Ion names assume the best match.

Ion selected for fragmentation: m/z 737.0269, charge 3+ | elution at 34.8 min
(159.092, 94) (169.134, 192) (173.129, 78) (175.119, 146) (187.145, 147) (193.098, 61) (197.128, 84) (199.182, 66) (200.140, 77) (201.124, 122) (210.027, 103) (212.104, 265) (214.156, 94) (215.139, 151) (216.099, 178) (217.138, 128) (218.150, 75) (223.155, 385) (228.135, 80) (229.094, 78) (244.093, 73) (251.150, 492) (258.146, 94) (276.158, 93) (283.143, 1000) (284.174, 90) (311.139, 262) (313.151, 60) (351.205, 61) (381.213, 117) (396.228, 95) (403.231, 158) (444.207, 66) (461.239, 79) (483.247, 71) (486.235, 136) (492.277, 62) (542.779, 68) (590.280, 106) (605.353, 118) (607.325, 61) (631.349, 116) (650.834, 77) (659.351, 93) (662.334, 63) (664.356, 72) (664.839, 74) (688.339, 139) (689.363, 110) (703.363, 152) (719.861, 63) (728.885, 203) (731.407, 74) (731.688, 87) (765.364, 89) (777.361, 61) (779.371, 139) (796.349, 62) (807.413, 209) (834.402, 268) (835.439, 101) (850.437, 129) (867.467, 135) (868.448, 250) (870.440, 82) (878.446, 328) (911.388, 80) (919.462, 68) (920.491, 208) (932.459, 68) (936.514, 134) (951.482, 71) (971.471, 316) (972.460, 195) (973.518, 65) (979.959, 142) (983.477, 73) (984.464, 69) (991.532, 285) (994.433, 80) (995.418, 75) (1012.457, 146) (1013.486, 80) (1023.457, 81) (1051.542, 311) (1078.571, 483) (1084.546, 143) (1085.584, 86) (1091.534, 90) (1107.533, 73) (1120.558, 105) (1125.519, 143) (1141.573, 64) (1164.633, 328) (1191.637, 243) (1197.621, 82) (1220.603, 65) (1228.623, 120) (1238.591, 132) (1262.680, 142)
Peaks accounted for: 276.158 (y2 +EK), 461.239 (y4 +NA), 590.280 (y5 +E), 703.363 (y6 +I), 834.402 (y7 +M), 971.471 (y8 +H), 486.235 (y8++), 1084.546 (y9 +L), 542.779 (y9++), 1197.621 (y10 +I), 979.959 (y17++), 251.150 (b2 +HL), 796.349 (b7), 911.388 (b8 +D), 1125.519 (b10 +TI), 1238.591 (b11 +L), 688.339 (b12++ +H), 258.146 (y2-H2O), 444.207 (y4-NH3), 994.433 (b9-H2O), 995.418 (b9-NH3), 1220.603 (b11-H2O), 1023.457 (b18-NH3++), 223.155 (a2)
Peptide candidates:
  HLTNNTDDTILHMIENAEK | 99%
Chemical formula: C92H149N27O34S; Precursor mass error: +4.9 ppm; Intensity explained: 25%; Backbone bonds with an ion: 11 of 18; Neutral mass: 2208.059 Da; Residues the ladder does not order: H1-L2, T3-D7, N16-A17, E18-K19

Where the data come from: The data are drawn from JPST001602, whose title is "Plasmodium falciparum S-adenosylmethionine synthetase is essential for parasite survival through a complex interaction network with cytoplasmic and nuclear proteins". Cleaved with trypsin. The fragmentation method was HCD.